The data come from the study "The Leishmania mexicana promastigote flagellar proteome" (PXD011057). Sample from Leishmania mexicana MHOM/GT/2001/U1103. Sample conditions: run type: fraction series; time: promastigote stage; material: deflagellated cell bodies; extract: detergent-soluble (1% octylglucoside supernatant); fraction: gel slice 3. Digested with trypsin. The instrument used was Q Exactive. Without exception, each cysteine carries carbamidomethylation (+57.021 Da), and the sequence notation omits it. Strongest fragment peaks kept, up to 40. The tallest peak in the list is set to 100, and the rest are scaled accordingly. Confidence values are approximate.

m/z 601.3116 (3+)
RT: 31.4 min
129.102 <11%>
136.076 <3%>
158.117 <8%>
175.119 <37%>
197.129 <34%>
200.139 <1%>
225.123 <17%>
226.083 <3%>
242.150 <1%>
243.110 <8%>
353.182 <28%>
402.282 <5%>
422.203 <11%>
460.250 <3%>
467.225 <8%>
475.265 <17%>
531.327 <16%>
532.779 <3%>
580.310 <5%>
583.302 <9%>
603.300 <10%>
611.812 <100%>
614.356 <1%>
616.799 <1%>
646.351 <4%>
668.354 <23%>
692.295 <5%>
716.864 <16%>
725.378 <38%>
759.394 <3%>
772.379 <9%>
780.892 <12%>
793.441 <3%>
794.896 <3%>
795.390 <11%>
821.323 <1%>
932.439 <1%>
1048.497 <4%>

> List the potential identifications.
#1 [Gln->pyro-Glu]-QLQNLGTDRFDEVKR [high]

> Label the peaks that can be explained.
175.12: y1
402.28: y3
531.33: y4
646.35: y5
475.27: y7 2+
532.78: y8 2+
583.30: y9 2+
611.81: y10 2+
668.35: y11 2+
725.38: y12 2+
225.12: b2
353.18: b3
467.23: b4
580.31: b5
603.30: y10-NH3 2+
716.86: y12-NH3 2+
780.89: y13-NH3 2+
197.13: a2
242.15: internal-LQ
243.11: internal-QN

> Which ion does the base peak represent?
m/z: 611.812 | Ion: y10 2+ | Description: the last 10 residues (GTDRFDEVKR), charge 2+

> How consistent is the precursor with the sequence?
That is an error of +0.6 ppm, since the calculated m/z is 601.3112.

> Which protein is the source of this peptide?
Paraflagellar rod protein 1D (LMXM_08_29_1750, E9ALP8), residues 332 to 346; number of other genes with the same peptide: 1.